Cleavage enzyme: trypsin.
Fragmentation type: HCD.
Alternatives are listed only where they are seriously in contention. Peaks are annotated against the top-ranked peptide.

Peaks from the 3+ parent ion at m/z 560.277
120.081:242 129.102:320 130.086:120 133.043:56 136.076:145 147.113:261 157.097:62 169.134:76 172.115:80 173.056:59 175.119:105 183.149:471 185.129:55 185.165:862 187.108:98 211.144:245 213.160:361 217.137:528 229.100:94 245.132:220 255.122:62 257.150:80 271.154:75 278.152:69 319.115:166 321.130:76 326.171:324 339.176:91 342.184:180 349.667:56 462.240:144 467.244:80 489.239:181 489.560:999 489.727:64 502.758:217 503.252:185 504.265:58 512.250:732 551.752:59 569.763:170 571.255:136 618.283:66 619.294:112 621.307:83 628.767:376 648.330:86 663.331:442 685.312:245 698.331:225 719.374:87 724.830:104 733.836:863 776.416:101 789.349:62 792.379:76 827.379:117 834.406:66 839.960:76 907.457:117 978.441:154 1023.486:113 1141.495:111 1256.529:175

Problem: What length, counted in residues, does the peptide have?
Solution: A total of 15 residues.

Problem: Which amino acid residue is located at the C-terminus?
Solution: K = lysine.

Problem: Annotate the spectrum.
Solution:
* 147.113 = y1
* 339.176 = y6(2+)
* 792.379 = y7
* 978.441 = y9
* 489.727 = y9(2+)
* 1141.495 = y10
* 571.255 = y10(2+)
* 1256.529 = y11
* 628.767 = y11(2+)
* 685.312 = y12(2+)
* 733.836 = y13(2+)
* 489.560 = y13(3+)
* 213.160 = b2
* 129.102 = y1-H2O
* 130.086 = y1-NH3
* 724.830 = y13-H2O(2+)
* 185.165 = a2
* 326.171 = internal PLD
* 136.076 = imm. Y

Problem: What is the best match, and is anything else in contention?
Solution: LVPLDYGEDDKN(deam)ATK
P(correct): 99%
Other candidates: none in contention